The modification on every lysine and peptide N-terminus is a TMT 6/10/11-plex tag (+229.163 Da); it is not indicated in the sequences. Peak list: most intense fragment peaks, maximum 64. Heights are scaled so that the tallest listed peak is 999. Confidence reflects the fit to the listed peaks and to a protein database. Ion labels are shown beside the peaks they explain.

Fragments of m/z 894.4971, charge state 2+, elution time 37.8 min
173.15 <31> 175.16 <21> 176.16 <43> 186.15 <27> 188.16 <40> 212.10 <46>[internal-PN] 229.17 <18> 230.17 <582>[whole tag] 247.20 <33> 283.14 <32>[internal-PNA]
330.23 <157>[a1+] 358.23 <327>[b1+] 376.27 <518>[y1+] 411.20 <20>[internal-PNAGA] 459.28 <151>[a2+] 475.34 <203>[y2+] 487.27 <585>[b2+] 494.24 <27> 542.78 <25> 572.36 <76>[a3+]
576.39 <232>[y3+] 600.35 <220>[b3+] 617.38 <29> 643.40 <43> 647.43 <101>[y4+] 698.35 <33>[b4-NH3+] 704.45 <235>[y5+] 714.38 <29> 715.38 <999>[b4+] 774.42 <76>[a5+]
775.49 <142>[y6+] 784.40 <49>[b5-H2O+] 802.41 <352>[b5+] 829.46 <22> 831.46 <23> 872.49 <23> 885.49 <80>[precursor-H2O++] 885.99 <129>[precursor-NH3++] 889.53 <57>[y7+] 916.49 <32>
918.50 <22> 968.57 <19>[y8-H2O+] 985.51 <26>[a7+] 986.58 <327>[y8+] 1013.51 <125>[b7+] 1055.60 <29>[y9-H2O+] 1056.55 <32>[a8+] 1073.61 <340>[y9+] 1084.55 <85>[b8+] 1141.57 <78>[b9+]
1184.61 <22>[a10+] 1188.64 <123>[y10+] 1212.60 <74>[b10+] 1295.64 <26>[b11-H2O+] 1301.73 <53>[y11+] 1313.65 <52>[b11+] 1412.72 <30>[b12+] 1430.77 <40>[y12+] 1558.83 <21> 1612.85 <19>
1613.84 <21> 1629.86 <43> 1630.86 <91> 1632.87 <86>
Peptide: QEIDSPNAGATVK
Match probability: 0.99
Intensity explained: 90% | Bonds covered: 12 of 12 | Protein match: Heterogeneous nuclear ribonucleoprotein 87F (Hrb87F, P48810) | Taxon: Drosophila melanogaster

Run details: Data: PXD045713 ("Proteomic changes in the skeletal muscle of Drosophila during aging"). The sample material stems from Drosophila melanogaster. Digestion was done with trypsin. Spectra were acquired by HCD fragmentation; the instrument was Orbitrap Fusion.